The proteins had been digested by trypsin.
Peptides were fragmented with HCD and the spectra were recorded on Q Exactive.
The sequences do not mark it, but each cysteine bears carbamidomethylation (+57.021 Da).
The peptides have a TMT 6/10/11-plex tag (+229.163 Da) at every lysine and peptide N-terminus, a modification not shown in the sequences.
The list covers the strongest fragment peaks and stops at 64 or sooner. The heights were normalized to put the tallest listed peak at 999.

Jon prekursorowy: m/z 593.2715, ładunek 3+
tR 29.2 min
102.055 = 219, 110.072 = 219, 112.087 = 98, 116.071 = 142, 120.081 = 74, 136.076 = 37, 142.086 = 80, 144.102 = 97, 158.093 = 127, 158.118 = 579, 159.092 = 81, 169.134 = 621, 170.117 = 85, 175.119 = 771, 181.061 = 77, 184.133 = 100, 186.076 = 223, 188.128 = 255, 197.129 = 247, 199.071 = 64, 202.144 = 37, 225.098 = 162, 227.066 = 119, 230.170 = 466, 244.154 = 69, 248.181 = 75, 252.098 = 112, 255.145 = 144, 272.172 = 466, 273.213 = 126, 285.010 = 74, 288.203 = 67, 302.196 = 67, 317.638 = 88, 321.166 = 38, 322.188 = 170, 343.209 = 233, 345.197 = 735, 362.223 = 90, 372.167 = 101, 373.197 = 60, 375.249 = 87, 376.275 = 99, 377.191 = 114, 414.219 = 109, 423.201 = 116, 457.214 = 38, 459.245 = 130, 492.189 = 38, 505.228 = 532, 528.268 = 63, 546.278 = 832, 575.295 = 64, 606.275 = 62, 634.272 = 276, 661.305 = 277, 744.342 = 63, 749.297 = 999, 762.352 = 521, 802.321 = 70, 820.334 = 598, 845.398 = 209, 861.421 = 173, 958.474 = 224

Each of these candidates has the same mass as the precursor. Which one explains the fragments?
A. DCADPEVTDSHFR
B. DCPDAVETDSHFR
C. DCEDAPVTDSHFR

C

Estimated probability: 99%
Peak identities: 102.055 = imm E, 110.072 = imm H, 112.087 = imm R-NH3, 120.081 = imm F, 158.093 = y1-NH3, 169.134 = internal PV-CO, 175.119 = y1, 197.129 = internal PV, 225.098 = internal SH, 230.170 = tag ion, 322.188 = y2, 345.197 = b1, 372.167 = internal SHF, 459.245 = y3, 505.228 = b2, 528.268 = y4-H2O, 546.278 = y4, 606.275 = a3, 634.272 = b3, 661.305 = y5, 744.342 = y6-H2O, 749.297 = b4, 762.352 = y6, 802.321 = b5-H2O, 820.334 = b5, 861.421 = y7, 958.474 = y8